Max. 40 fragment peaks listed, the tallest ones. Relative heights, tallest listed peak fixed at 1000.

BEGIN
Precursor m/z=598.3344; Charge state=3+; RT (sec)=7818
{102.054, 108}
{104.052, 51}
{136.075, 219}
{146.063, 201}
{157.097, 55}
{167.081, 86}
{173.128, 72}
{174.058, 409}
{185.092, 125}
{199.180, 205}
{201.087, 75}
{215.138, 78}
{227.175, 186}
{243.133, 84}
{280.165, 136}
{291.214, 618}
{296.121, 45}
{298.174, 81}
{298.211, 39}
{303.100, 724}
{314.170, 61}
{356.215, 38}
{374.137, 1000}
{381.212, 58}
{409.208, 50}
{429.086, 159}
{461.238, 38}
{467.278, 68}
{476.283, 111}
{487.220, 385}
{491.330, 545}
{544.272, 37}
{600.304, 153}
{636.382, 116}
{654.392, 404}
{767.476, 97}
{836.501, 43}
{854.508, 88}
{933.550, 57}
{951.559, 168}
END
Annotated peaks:
291.214 y1
491.330 y3
654.392 y4
767.476 y5
854.508 y6
951.559 y7
476.283 y7++
174.058 b1
303.100 b2
374.137 b3
487.220 b4
600.304 b5
636.382 y4-H2O
836.501 y6-H2O
933.550 y7-H2O
467.278 y7-H2O++
146.063 a1
157.097 internal PS-CO
167.081 internal PS-H2O
185.092 internal PS
199.180 internal LI-CO
201.087 internal EA
215.138 internal LE-CO
227.175 internal LI
243.133 internal LE
280.165 internal PSL-H2O
298.174 internal PSL
298.211 internal ALI
314.170 internal EAL
356.215 internal ILE
461.238 internal PSLY
102.054 imm E
104.052 imm M
136.075 imm Y
Peptide: [Acetyl]-MEALILEPSLYTVK[iTRAQ4plex]
Posterior probability: 0.99
Mods: acetylation on the N-terminus and an iTRAQ 4-plex tag on K14 | Calculated mass: 1791.9814 Da | Mass error: -0.0 ppm | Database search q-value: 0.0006 | Protein: Coatomer subunit zeta-1 (COPZ1, P61923) | Protein positions: 1-14 | Neutral mass: 1791.981 Da | Stretches of unproven order: L6-E7, T12-V13

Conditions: Organism(s): Homo sapiens. Conditions of this sample: strain: HCT116; material: cells; health: colorectal cancer; itraq mix: metastatic clone (116, 117) vs non-metastatic parent clone (114, 115). The digestion used trypsin. Note that the instrument was LTQ Orbitrap Velos.